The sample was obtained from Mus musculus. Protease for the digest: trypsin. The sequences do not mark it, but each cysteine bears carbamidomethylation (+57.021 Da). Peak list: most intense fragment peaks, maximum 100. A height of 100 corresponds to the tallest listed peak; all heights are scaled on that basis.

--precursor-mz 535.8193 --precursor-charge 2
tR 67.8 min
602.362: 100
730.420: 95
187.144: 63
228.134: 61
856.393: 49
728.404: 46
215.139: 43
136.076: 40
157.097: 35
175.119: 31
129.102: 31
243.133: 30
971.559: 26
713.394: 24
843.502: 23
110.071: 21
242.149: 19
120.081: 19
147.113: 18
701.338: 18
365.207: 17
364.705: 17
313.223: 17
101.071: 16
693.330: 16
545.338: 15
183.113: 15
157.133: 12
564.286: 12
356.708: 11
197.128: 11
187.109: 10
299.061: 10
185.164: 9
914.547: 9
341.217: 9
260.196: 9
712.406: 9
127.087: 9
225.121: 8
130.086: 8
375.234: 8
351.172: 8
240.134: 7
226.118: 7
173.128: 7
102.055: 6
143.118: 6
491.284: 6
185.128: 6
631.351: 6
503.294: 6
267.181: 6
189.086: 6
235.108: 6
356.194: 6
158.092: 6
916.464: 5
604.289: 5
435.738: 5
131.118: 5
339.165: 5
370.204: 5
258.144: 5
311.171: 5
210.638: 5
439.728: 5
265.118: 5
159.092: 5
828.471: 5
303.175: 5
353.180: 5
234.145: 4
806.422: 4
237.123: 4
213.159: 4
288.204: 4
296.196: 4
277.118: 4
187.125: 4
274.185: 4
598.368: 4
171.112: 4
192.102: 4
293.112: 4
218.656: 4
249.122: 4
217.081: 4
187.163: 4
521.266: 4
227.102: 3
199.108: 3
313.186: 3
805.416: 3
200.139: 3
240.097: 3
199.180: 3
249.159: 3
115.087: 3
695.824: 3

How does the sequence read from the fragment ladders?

Taking the precursor at m/z 535.8193 with its charge of 2+, we get a neutral mass of 1069.624 Da.

For the y series, read from the C-terminus and start from water plus a proton (19.018):
y1 175.119: +156.101 = R
y2 274.185: +99.066 = V
y3 375.234: +101.049 = T
y5 545.338: +170.104 = a mass that would fit A + V, or G + L/I
y6 602.362: +57.024 = G
y7 730.420: +128.058 = Q
y8 843.502: +113.082 = L/I
y9 914.547: +71.045 = A
y10 971.559: +57.012 = G
MH+ - last y ion: 99.07 = V

b series, reading in from the N-terminus, initial value a proton (1.007):
b 157.097: +156.090 = a mass that would fit R, or G + V
b 228.134: +71.037 = A
b 341.217: +113.083 = L/I

That gives VGALQG(170.104 Da)TVR; these steps do not settle the rest. Mass does not tell L from I, so L stands for either.

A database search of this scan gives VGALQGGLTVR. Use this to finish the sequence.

170.104 = GL (calculated 170.106)
Peptide mass: 1069.624 Da (calculated).

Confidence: near certain, 99%
Labelled peaks: 101.071 is imm(Q), 129.102 is a2, 157.097 is b2, 158.092 is y1-NH3, 175.119 is y1, 200.139 is a3, 228.134 is b3, 242.149 is int GAL, 274.185 is y2, 313.186 is int ALQ, 313.223 is a4, 341.217 is b4, 356.194 is int LQGG, 356.708 is y7-H2O^2, 375.234 is y3, 545.338 is y5, 602.362 is y6, 712.406 is y7-H2O, 713.394 is y7-NH3, 730.420 is y7, 843.502 is y8, 914.547 is y9, 971.559 is y10